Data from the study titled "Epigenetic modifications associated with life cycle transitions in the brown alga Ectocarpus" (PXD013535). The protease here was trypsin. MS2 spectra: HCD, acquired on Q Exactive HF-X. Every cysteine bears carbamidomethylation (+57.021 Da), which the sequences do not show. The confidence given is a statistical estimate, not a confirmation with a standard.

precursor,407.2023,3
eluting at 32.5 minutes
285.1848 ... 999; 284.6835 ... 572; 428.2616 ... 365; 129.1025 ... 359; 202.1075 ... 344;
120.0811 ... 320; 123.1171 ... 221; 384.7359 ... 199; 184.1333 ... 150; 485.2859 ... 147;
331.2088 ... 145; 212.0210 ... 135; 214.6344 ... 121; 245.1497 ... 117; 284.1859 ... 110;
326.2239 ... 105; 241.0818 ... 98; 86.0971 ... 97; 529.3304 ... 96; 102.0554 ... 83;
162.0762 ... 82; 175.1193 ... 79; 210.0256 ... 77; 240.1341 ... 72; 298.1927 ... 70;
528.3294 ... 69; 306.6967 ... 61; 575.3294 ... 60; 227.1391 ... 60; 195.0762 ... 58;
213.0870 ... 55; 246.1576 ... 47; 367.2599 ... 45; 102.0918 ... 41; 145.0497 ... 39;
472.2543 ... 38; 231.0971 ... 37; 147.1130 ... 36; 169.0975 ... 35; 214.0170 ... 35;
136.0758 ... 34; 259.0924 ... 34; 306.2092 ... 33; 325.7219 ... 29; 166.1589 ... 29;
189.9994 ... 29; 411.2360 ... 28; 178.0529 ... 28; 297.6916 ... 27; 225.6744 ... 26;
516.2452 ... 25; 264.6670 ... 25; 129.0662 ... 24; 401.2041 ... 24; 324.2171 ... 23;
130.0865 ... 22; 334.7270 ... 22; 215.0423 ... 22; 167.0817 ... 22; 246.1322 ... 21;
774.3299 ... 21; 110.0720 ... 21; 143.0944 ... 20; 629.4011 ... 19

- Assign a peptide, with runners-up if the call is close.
  EEEEKFPGVR
How sure: confident, 98%

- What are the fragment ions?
  y4 428.2616
imm(F) 120.0811
y3 331.2088
y4(2+) 214.6344
b2-H2O 241.0818
a1 102.0554
y1 175.1193
y5 575.3294
y8-H2O(2+) 472.2543
a2 231.0971
b2 259.0924
y4-NH3 411.2360
p-H2O(3+) 401.2041
b6-H2O 774.3299

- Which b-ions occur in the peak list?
  b2.

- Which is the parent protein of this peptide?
  Uncharacterized protein (Esi_0020_0174, D8LI04), residues 81 to 90.

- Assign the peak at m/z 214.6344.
  Assignment for m/z 214.6344: y4(2+), i.e. the last 4 residues (PGVR), charge 2+.